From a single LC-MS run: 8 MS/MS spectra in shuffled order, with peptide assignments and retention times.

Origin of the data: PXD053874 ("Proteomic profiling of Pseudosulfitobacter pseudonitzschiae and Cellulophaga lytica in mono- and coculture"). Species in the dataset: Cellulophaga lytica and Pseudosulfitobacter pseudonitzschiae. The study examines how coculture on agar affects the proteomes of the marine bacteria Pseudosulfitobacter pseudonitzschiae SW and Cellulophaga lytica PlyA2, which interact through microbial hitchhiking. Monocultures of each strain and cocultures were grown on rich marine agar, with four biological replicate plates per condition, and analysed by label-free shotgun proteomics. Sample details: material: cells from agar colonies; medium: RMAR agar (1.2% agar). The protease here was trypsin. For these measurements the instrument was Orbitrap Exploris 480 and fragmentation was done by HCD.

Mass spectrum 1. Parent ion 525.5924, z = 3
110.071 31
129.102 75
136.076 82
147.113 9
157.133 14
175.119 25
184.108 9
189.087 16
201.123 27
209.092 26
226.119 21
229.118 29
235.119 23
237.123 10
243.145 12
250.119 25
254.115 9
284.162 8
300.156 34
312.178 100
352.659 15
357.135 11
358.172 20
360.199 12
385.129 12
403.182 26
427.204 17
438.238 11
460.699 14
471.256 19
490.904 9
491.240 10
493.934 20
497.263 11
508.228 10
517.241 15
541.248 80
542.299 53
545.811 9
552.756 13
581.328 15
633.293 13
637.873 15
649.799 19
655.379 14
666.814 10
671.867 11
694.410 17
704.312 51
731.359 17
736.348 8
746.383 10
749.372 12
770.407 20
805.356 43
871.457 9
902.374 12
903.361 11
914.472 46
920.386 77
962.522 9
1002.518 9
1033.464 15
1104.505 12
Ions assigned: y2 (312.178) | imm. Y (136.076) | y4 (541.248) | y7 (920.386) | b5 (542.299) | y5 (704.312) | y6 (805.356) | int(DIA) (300.156) | imm. H (110.071) | int(DI) (229.118) | int(DI-CO) (201.123) | y6 2+ (403.182) | y1 (175.119) | b2-NH3 (226.119) | b7 (770.407) | b3 (358.172) | b4 (471.256) | y3 (427.204) | y8 2+ (517.241) | y8 (1033.464) | y5 2+ (352.659) | b6 (655.379) | y7 2+ (460.699) | y9 2+ (552.756) | y9 (1104.505) | y7-H2O (902.374) | b2 (243.145) | y7-NH3 (903.361) | y8-H2O 2+ (508.228) | y11 2+ (666.814) | b8 (871.457)
Match: NKDIAIDTYNDHR
Conf.: 99%
Elution time: 14.2 minutes

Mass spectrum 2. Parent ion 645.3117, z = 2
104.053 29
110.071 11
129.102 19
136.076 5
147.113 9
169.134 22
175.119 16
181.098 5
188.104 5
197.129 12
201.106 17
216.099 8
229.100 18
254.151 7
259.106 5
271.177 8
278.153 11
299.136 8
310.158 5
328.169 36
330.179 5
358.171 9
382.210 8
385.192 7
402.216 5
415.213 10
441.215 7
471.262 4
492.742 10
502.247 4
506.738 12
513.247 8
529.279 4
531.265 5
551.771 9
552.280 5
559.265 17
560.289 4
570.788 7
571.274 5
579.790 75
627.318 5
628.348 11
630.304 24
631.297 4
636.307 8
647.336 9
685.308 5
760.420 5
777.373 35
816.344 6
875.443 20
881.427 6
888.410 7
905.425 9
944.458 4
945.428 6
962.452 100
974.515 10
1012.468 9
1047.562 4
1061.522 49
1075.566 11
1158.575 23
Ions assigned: y9 (962.452) | y11 2+ (579.790) | y10 (1061.522) | b3 (328.169) | y7 (777.373) | imm. M (104.053) | y6 (630.304) | y11 (1158.575) | int(PV-CO) (169.134) | y1-H2O (129.102) | b2 (229.100) | a2 (201.106) | y5 (559.265) | b10 2+ (506.738) | int(PV) (197.129) | y2 (278.153) | imm. H (110.071) | y3 (415.213) | y8 (905.425) | b10 (1012.468) | y1 (147.113) | int(PVGQ) (382.210) | int(AGS) (216.099) | parent-H2O 2+ (636.307) | b5 (513.247) | y11-H2O 2+ (570.788) | b4 (385.192) | y8-NH3 (888.410) | int(PVG) (254.151) | y9-NH3 (945.428) | b3-H2O (310.158) | y11-NH3 2+ (571.274) | y10 2+ (531.265) | y4 (502.247) | int(PVGQF) (529.279)
Match: MPVGQFAGSHMK
Conf.: 99%
Elution time: 18.9 minutes

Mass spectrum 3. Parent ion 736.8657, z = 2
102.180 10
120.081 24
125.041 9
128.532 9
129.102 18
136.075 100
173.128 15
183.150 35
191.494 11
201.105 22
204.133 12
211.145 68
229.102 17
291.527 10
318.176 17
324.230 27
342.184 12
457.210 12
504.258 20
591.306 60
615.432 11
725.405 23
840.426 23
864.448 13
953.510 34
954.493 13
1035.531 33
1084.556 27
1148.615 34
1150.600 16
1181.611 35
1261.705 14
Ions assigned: imm. Y (136.075) | y10 2+ (591.306) | y10 (1181.611) | y8 (953.510) | y9 (1084.556) | imm. F (120.081) | y7 (840.426) | y6 (725.405) | int(PM-CO) (201.105) | y1-H2O (129.102) | int(PM) (229.102) | y3 (318.176) | y2 (204.133) | int(PMLD) (457.210) | int(PML) (342.184)
Match: GAYPMLDFFINGK
Conf.: 99%
Elution time: 49.4 minutes

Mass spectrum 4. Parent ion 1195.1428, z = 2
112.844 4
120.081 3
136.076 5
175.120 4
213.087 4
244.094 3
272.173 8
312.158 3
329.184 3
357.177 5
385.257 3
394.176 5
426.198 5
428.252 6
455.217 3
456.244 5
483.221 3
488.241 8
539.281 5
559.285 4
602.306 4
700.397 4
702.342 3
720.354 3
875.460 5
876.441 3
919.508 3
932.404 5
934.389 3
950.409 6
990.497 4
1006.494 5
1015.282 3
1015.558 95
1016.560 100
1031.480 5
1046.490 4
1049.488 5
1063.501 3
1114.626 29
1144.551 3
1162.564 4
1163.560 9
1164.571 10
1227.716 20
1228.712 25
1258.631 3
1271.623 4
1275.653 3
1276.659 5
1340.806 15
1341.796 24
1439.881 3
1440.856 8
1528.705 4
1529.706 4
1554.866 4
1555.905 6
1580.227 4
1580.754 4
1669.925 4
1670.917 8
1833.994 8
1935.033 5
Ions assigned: y9 isotope (1016.560) | y9 (1015.558) | y10 (1114.626) | y11 isotope (1228.712) | y11 (1227.716) | y12 (1340.806) | y2 (272.173) | b9 (950.409) | a5 (428.252) | b10 (1049.488) | b9-H2O (932.404) | int(GEGL) (357.177) | b10-H2O (1031.480) | b6-H2O (539.281) | imm. Y (136.076) | b5 (456.244) | y6 (700.397) | b11 (1162.564) | y15 (1669.925) | y1 (175.120) | y13 (1439.881) | b7 (720.354) | b7-H2O (702.342) | b12 (1275.653) | y3 (385.257) | int(GEG) (244.094) | b11-H2O (1144.551) | imm. F (120.081)
Match: VGEGLTYDDVLLVPAFSEVLPR
Conf.: 99%
Elution time: 53.3 minutes

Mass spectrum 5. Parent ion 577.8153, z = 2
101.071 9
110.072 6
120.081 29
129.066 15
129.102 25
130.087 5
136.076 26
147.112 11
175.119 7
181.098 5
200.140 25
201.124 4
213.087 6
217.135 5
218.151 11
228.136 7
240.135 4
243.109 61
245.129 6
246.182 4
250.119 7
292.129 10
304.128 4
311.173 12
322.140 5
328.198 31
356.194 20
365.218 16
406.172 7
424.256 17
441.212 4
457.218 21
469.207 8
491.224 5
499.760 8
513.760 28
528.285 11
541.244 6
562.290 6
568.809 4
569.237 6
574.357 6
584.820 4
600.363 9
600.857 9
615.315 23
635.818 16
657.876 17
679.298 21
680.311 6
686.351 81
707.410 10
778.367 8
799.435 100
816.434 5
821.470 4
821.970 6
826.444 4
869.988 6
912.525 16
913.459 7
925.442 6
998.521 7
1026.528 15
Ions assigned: y7 (799.435) | y6 (686.351) | b3 (243.109) | a4 (328.198) | imm. F (120.081) | imm. Y (136.076) | y2-H2O (200.140) | y1-H2O (129.102) | y5 (615.315) | b4 (356.194) | y3 (365.218) | y8 (912.525) | b2 (129.066) | y2 (218.151) | y4 (528.285) | y1 (147.112) | a2 (101.071) | int(ASYF) (469.207) | int(NI) (228.136) | y1-NH3 (130.087) | int(ASY) (322.140) | int(ASY-H2O) (304.128) | y2-NH3 (201.124) | parent-H2O 2+ (568.809)
Match: GANIIASYFAK
Conf.: 99%
Elution time: 35.6 minutes

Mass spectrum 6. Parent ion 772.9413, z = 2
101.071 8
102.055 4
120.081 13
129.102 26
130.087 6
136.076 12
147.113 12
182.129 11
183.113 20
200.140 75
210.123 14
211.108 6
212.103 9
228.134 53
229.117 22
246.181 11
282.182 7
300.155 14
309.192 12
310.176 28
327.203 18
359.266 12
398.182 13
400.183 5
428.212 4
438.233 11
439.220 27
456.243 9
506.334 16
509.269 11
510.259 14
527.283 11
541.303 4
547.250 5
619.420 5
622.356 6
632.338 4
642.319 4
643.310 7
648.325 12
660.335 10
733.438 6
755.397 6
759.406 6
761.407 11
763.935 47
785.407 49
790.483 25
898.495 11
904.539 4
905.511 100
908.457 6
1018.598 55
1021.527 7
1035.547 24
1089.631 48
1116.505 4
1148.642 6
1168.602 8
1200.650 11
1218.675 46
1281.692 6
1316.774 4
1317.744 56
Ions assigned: y8 (905.511) | a2 (200.140) | y12 (1317.744) | y9 (1018.598) | b2 (228.134) | y10 (1089.631) | parent-H2O 2+ (763.935) | y11 (1218.675) | b3-NH3 (310.176) | b4-NH3 (439.220) | y1-H2O (129.102) | y7 (790.483) | int(VE) (229.117) | b3 (327.203) | y4 (506.334) | b5-NH3 (510.259) | int(VEA) (300.155) | b2-H2O (210.123) | imm. F (120.081) | b3-H2O (309.192) | y1 (147.113) | y3 (359.266) | b5-H2O (509.269) | b5 (527.283) | b4-H2O (438.233) | y2 (246.181) | b4 (456.243) | a1 (101.071) | b11-H2O (1168.602) | b10-H2O (1021.527) | y1-NH3 (130.087) | b12-H2O (1281.692) | b6-H2O (622.356) | b2-NH3 (211.108) | b7 (755.397) | y5 (619.420) | int(LN[Deamidated]GN) (400.183) | imm. E (102.055)
Match: QVVEALN[Deamidated]GNLFLVK
Conf.: 99%
Elution time: 38.0 minutes

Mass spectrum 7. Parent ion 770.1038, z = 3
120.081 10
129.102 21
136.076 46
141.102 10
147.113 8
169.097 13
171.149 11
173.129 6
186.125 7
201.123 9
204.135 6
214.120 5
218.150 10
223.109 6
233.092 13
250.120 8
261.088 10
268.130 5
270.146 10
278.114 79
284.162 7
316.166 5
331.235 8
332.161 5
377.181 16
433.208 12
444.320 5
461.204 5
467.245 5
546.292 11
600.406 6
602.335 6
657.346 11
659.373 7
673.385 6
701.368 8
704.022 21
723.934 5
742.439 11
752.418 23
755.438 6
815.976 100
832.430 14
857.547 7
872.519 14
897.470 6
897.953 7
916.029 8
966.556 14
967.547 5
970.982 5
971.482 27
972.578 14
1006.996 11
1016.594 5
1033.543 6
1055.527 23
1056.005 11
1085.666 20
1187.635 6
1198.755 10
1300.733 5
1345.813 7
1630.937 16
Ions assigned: y15 2+ (815.976) | b2 (278.114) | imm. Y (136.076) | y1-H2O (129.102) | y10 (1085.666) | b3 (377.181) | y15 (1630.937) | y9 (972.578) | y16 2+ (872.519) | y18 2+ (966.556) | int(PSTF) (433.208) | int(PSTFI) (546.292) | y11 (1198.755) | y2 (218.150) | imm. F (120.081) | b2-NH3 (261.088) | y2-NH3 (201.123) | y1 (147.113) | a2 (250.120) | y17 2+ (916.029) | y3 (331.235) | y8 (857.547) | int(KG) (186.125) | y12 (1345.813) | y6 (600.406) | int(NV) (214.120) | y13 2+ (723.934) | b4-NH3 (461.204) | y4 (444.320)
Match: YNVTSIPSTFILDEKGVIIAK
Conf.: 99%
Elution time: 40.2 minutes

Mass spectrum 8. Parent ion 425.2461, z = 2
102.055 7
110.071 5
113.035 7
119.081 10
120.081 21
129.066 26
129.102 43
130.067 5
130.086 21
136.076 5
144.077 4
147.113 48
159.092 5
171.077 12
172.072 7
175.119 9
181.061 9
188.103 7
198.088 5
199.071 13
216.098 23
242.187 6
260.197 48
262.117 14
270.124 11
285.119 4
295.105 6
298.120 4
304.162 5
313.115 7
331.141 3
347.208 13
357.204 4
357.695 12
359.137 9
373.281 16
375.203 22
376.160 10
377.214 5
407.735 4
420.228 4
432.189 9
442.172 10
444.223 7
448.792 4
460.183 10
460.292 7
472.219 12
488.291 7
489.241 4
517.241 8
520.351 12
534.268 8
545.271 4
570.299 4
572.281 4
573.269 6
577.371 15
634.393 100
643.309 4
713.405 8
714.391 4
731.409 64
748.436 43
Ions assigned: y6 (634.393) | y7-NH3 (731.409) | y1 (147.113) | y2 (260.197) | y7 (748.436) | y1-H2O (129.102) | b2 (216.098) | int(GGFI) (375.203) | y1-NH3 (130.086) | imm. F (120.081) | y3 (373.281) | y5 (577.371) | int(GGF) (262.117) | b2-NH3 (199.071) | y4 (520.351) | int(NGGF) (376.160) | b5-NH3 (460.183) | a2 (188.103) | b4-NH3 (313.115) | int(NG) (172.072) | y2-H2O (242.187) | b6-NH3 (573.269) | b2-H2O (198.088) | b6-H2O (572.281) | int(NG-CO) (144.077)
Match: TNGGFILK
Conf.: 99%
Elution time: 24.1 minutes